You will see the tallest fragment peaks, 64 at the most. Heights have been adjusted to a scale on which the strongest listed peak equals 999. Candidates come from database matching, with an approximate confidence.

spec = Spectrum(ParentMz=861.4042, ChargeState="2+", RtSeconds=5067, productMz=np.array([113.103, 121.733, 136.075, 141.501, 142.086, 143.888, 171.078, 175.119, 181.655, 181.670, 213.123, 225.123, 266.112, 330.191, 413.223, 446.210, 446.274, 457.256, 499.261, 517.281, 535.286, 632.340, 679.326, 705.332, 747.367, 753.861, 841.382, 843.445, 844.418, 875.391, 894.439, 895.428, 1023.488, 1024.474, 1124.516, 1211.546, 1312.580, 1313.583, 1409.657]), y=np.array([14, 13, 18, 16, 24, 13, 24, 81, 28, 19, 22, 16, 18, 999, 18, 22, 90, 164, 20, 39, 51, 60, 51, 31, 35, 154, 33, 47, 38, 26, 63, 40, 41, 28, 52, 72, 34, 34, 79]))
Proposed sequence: AGSPPTSTEFDADSLAR [99%]
Theoretical neutral mass: 1720.7904 Da
Mass error: +2.0 ppm
Backbone bonds with an ion: 10 of 16
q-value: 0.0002
Labelled peaks: 175.119 (y1), 446.274 (y4), 632.340 (y6), 705.332 (y13^2), 747.367 (y7), 753.861 (y14^2), 894.439 (y8), 1023.488 (y9), 1124.516 (y10), 1211.546 (y11), 1409.657 (y13)

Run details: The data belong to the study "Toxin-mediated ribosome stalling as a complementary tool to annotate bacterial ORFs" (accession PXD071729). Material from Mycobacterium tuberculosis H37Rv was analysed. The proteins were cleaved with trypsin. Spectra were acquired on Orbitrap Eclipse.